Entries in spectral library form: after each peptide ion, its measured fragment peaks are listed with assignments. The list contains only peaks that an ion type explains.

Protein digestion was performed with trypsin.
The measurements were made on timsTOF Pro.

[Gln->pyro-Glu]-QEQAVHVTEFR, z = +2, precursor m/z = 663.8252
```
  237.137  4 = int(VH)
  241.085  5 = b2
  322.188  42 = y2
  330.168  3 = int(VTE)
  341.149  3 = a3
  369.141  80 = b3
  394.706  19 = y6++
  440.182  31 = b4
  534.270  4 = y4-H2O
  534.780  6 = y9-H2O++
  539.241  15 = b5
  552.278  27 = y4
  651.349  44 = y5
  676.305  7 = b6
  757.355  3 = b7-H2O
  771.375  4 = y6-NH3
  788.406  46 = y6
  876.420  4 = b8
  887.473  31 = y7
  958.501  3 = y8
  1005.469  8 = b9
  1326.644  100 = precursor
```
Confidence in the match: confident

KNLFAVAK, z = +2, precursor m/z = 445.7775
```
  317.224  24 = y3
  338.218  22 = b3-H2O
  339.204  27 = b3-NH3
  356.230  35 = b3
  375.200  100 = int(NLF)
  388.251  34 = y4
  431.265  23 = int(LFAV)
  437.268  18 = precursor-NH3++
  486.268  29 = b4-NH3
  535.317  39 = y5
  557.306  58 = b5-NH3
  574.338  41 = b5
  648.395  37 = y6
  762.449  31 = y7
```
Confidence in the match: confident

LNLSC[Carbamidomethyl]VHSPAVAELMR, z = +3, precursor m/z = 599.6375
```
  341.221  13 = b3
  343.143  13 = int(LSC[Carbamidomethyl]-H2O)
  361.154  12 = int(LSC[Carbamidomethyl])
  548.288  33 = y4
  555.786  10 = y10++
  619.321  11 = y5
  728.858  100 = y13++
  842.419  46 = y15++
  886.473  13 = y8
  973.508  10 = y9
  1569.772  69 = y14
```
Confidence in the match: confident